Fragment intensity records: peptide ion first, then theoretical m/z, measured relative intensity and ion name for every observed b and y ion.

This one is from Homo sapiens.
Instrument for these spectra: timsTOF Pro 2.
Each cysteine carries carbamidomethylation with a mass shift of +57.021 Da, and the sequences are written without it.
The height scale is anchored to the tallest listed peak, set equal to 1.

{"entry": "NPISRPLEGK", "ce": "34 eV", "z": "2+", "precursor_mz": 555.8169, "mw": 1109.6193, "data": [[325.187, 0.47, "b3+"], [333.177, 0.74, "y3+"], [543.314, 0.39, "y5+"], [568.320, 0.44, "b5+"], [699.415, 0.52, "y6+"], [786.447, 1.00, "y7+"], [899.531, 0.45, "y8+"], [907.500, 0.55, "b8+"], [996.584, 0.17, "y9+"]]}

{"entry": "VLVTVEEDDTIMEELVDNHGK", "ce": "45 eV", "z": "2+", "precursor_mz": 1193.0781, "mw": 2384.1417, "data": [[341.193, 0.23, "y3+"], [455.236, 1.00, "y4+"], [1000.483, 0.33, "b9+"], [1171.541, 0.26, "y10+"], [1385.673, 0.21, "y12+"], [1615.727, 0.11, "y14+"]]}

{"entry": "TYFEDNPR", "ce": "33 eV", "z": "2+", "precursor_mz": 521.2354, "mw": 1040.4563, "data": [[272.172, 0.36, "y2+"], [386.215, 0.51, "y3+"], [501.242, 0.89, "y4+"], [630.284, 0.50, "y5+"], [777.353, 1.00, "y6+"], [940.416, 0.21, "y7+"]]}

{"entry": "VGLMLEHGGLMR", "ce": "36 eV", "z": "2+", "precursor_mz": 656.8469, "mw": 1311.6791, "data": [[270.181, 0.76, "b3+"], [401.222, 0.56, "b4+"], [476.265, 0.47, "y4+"], [514.306, 0.76, "b5+"], [533.286, 0.48, "y5+"], [643.348, 0.58, "b6+"], [670.345, 0.27, "y6+"], [780.407, 0.11, "b7+"], [799.388, 0.35, "y7+"], [837.429, 1.00, "b8+"], [894.450, 0.45, "b9+"], [912.472, 0.52, "y8+"], [1043.512, 0.73, "y9+"]]}

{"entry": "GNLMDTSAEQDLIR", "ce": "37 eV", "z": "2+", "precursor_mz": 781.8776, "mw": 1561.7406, "data": [[285.156, 0.48, "b3+"], [401.287, 1.00, "y3+"], [416.196, 0.08, "b4+"], [516.314, 0.35, "y4+"], [531.223, 0.23, "b5+"], [632.271, 0.25, "b6+"], [644.373, 0.44, "y5+"], [719.303, 0.70, "b7+"], [773.415, 0.60, "y6+"], [844.452, 0.26, "y7+"], [919.383, 0.18, "b9+"], [931.484, 0.21, "y8+"], [1032.532, 0.59, "y9+"], [1147.559, 0.35, "y10+"], [1278.599, 0.24, "y11+"]]}

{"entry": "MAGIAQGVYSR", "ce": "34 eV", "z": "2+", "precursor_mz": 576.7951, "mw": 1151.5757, "data": [[260.106, 0.72, "b3+"], [425.214, 0.65, "y3+"], [581.304, 1.00, "y5+"], [709.363, 0.47, "y6+"], [780.400, 0.86, "y7+"], [893.484, 0.27, "y8+"], [950.505, 0.98, "y9+"], [1021.543, 0.49, "y10+"]]}

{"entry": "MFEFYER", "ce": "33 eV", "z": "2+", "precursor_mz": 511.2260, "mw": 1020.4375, "data": [[279.116, 0.99, "b2+"], [304.162, 0.73, "y2+"], [467.225, 0.59, "y3+"], [614.293, 1.00, "y4+"], [743.336, 0.90, "y5+"], [890.404, 0.98, "y6+"]]}

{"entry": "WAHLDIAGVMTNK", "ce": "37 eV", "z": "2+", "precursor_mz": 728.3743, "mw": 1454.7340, "data": [[261.156, 0.75, "y2+"], [362.203, 0.83, "y3+"], [395.183, 0.91, "b3+"], [493.244, 0.96, "y4+"], [508.267, 0.53, "b4+"], [592.312, 0.52, "y5+"], [623.294, 0.77, "b5+"], [649.334, 0.71, "y6+"], [720.371, 0.41, "y7+"], [736.378, 0.71, "b6+"], [807.415, 0.66, "b7+"], [833.455, 0.51, "y8+"], [864.436, 0.44, "b8+"], [948.482, 1.00, "y9+"], [963.505, 0.36, "b9+"], [1061.566, 0.37, "y10+"], [1094.545, 0.65, "b10+"], [1198.625, 0.26, "y11+"], [1309.636, 0.31, "b12+"]]}

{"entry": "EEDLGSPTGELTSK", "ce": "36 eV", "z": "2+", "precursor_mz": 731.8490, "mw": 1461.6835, "data": [[234.145, 0.52, "y2+"], [259.092, 0.52, "b2+"], [335.193, 0.29, "y3+"], [374.119, 1.00, "b3+"], [448.277, 0.45, "y4+"], [487.203, 0.40, "b4+"], [577.319, 0.09, "y5+"], [631.257, 0.58, "b6+"], [634.341, 0.42, "y6+"], [728.310, 0.57, "b7+"], [735.388, 0.57, "y7+"], [832.441, 0.61, "y8+"], [919.473, 0.39, "y9+"], [976.495, 0.71, "y10+"], [1015.421, 0.22, "b10+"], [1089.579, 0.35, "y11+"], [1204.606, 0.30, "y12+"]]}

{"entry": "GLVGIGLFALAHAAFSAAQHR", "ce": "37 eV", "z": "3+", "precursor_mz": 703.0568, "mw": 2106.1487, "data": [[327.203, 0.18, "b4+"], [440.236, 0.61, "y3+"], [511.274, 0.37, "y4+"], [548.276, 0.78, "y10++"], [582.311, 0.44, "y5+"], [583.794, 0.62, "y11++"], [610.392, 0.21, "b7+"], [669.343, 0.39, "y6+"], [675.855, 0.79, "y13++"], [749.389, 0.60, "y14++"], [805.931, 0.51, "y15++"], [816.411, 0.61, "y7+"], [834.442, 0.57, "y16++"], [834.467, 0.10, "b18++"], [887.448, 0.09, "y8+"], [890.984, 0.96, "y17++"], [919.495, 1.00, "y18++"], [958.485, 0.61, "y9+"], [969.029, 0.75, "y19++"], [1095.544, 0.18, "y10+"], [1166.581, 0.95, "y11+"], [1279.665, 0.18, "y12+"], [1350.703, 0.10, "y13+"]]}

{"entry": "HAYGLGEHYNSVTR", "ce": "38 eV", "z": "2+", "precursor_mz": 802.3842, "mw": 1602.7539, "data": [[209.103, 1.00, "b2+"], [372.167, 0.97, "b3+"], [429.188, 0.51, "b4+"], [542.272, 0.09, "b5+"], [576.310, 0.27, "y5+"], [599.294, 0.59, "b6+"], [728.336, 0.29, "b7+"], [876.432, 0.27, "y7+"], [1005.475, 0.28, "y8+"], [1062.496, 0.07, "y9+"], [1232.602, 0.19, "y11+"], [1395.665, 0.43, "y12+"], [1429.650, 0.21, "b13+"]]}

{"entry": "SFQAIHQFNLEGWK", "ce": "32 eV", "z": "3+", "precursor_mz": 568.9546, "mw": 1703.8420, "data": [[333.192, 0.55, "y2+"], [390.214, 0.41, "y3+"], [434.203, 0.23, "b4+"], [511.259, 1.00, "y8++"], [519.256, 0.36, "y4+"], [579.788, 0.65, "y9++"], [671.849, 0.59, "y11++"], [746.383, 0.44, "y6+"], [893.452, 0.17, "y7+"], [1021.510, 0.40, "y8+"], [1158.569, 0.65, "y9+"]]}